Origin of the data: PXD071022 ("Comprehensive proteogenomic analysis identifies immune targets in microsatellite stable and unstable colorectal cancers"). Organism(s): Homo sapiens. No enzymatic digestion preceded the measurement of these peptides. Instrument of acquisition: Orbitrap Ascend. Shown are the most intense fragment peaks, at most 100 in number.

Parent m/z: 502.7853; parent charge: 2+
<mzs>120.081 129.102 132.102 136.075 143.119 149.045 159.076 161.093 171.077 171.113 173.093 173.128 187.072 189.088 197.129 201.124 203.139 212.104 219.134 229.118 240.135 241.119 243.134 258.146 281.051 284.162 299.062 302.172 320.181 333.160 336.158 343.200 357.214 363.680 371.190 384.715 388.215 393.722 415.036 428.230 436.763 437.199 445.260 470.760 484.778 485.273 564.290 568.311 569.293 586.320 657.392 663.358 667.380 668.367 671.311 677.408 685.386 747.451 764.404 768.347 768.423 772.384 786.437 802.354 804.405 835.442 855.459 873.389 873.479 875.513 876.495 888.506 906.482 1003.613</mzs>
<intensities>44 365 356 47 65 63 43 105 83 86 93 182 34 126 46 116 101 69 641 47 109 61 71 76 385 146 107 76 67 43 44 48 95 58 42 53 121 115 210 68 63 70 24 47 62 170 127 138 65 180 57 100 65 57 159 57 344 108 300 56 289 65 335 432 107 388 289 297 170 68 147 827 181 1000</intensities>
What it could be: {"KEVQTVTSI": 0.99}
Theoretical neutral mass: 1003.5550 Da
Share of listed intensity explained: 33%
Stretches of unproven order: K1-E2
Assignments: [(132.102, "y1"), (219.134, "y2"), (320.181, "y3"), (258.146, "b2"), (357.214, "b3"), (485.273, "b4"), (586.320, "b5"), (685.386, "b6"), (343.200, "b6++"), (786.437, "b7"), (393.722, "b7++"), (201.124, "y2-H2O"), (302.172, "y3-H2O"), (240.135, "b2-H2O"), (241.119, "b2-NH3"), (568.311, "b5-H2O"), (569.293, "b5-NH3"), (667.380, "b6-H2O"), (668.367, "b6-NH3"), (768.423, "b7-H2O"), (384.715, "b7-H2O++"), (855.459, "b8-H2O"), (428.230, "b8-H2O++"), (657.392, "a6")]
Further peaks fit a co-eluting peptide: AEQRGEMAL (2+, m/z 502.75): y2 203.139, b6 671.311, b7 802.354, y7 804.405, b8 873.389